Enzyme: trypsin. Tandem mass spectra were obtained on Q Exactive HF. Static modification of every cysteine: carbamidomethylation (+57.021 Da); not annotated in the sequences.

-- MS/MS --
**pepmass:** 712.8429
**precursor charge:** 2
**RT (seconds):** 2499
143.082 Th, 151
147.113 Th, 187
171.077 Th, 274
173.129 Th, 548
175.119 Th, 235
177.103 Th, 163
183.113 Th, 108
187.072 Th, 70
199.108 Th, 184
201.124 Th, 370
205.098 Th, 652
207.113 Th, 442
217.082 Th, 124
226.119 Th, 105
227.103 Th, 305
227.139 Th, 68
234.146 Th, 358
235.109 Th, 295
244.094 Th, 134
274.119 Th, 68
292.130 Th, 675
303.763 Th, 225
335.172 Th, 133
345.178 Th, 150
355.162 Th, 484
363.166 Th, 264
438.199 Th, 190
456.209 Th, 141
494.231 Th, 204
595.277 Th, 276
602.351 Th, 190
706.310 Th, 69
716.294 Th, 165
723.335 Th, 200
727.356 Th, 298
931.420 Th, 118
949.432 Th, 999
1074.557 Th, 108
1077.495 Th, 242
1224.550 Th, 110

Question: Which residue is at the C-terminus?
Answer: Lysine, K.

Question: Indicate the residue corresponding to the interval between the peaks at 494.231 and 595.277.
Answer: The match is threonine (T): gap 101.046, residue mass 101.048.

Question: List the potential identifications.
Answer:
1. ISFGAPEQTMESK | 99%

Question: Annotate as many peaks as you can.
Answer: {"147.113": "y1", "234.146": "y2", "494.231": "y4", "595.277": "y5", "723.335": "y6", "949.432": "y8", "1077.495": "y10", "1224.550": "y11", "201.124": "b2", "345.178": "y3-H2O", "706.310": "y6-NH3", "931.420": "y8-H2O", "183.113": "b2-H2O", "173.129": "a2", "226.119": "GAP internal", "274.119": "SFG-H2O internal", "292.130": "SFG internal", "355.162": "PEQ internal", "363.166": "SFGA internal", "456.209": "PEQT internal", "716.294": "PEQTME internal"}

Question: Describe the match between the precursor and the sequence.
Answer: Against the calculated m/z of 712.8399, the error is +4.1 ppm.

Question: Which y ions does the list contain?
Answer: y1, y2, y4, y5, y6, y8, y10 and y11.

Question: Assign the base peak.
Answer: That peak, m/z 949.432, is y8: the last 8 residues (PEQTMESK), charge 1+.

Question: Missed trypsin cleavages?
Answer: No site was missed.